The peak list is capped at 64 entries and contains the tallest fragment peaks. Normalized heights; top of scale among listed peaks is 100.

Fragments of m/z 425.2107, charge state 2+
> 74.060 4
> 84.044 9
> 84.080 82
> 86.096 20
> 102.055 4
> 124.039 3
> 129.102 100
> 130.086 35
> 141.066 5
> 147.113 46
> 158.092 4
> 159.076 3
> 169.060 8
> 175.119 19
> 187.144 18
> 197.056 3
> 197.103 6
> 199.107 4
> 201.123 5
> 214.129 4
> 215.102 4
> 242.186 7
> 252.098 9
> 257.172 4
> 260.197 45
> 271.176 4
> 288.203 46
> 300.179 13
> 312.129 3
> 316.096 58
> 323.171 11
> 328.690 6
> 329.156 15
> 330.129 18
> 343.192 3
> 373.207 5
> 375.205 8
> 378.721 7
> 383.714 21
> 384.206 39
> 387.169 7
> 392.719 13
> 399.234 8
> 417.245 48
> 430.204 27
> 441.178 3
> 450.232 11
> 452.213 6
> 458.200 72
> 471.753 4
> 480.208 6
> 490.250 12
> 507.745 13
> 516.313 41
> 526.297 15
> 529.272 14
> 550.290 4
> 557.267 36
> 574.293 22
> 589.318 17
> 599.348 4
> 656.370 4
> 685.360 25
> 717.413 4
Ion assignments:
mz,ion
175.119,y1
288.203,y2
417.245,y3
516.313,y4
158.092,y1-NH3
271.176,y2-NH3
399.234,y3-H2O
599.348,y5-CH4SO
323.171,y5-H2O^2
656.370,y6-CH4SO
169.060,b2-H2O
316.096,b3-H2O
102.055,a1
159.076,a2
84.044,immonium E-H2O
86.096,immonium L/I
Sequences that fit:
  EGM[Oxidation]VELR | 99%
PTMs: oxidation on M3
Formula: C34H60N10O13S
Mass error: +0.8 ppm
Explained intensity: 26%
Source protein: Protein TRIGALACTOSYLDIACYLGLYCEROL 4, chloroplastic (KIW84_046252, A0A9D5AVA2)
Probable co-eluting peptide: GRDEVKVDDLK, charge 3, m/z 425.23; its peaks: y1 147.113, b2 214.129, y2 260.197, b3 329.156, b4 458.200, y4 490.250, b5 557.267, y5 589.318, b6 685.360, y6 717.413

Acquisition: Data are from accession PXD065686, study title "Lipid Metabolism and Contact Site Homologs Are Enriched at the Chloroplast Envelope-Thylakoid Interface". The sample is from Lathyrus oleraceus. The study asks how lipids move from the chloroplast envelope to the thylakoid membrane, testing for direct membrane contacts. Pea chloroplast membranes were split into inner envelope and thylakoid fractions and then separated on continuous sucrose gradients. Serial gradient fractions were profiled by proteomics to find proteins enriched in an intermediate-density membrane population. Pea chloroplasts were lysed, and membranes were separated on discontinuous then continuous sucrose gradients. Fractions were TCA-precipitated, gel-loaded and digested in-gel with trypsin. Peptides were run by nano-LC-MS/MS on a CSH C18 column with an Orbitrap Eclipse and searched with Mascot. Sample conditions: material: chloroplast membrane fraction; extract: sucrose gradient membrane fraction, in-gel tryptic digest. The digestion used trypsin. Spectra were acquired on Orbitrap Eclipse.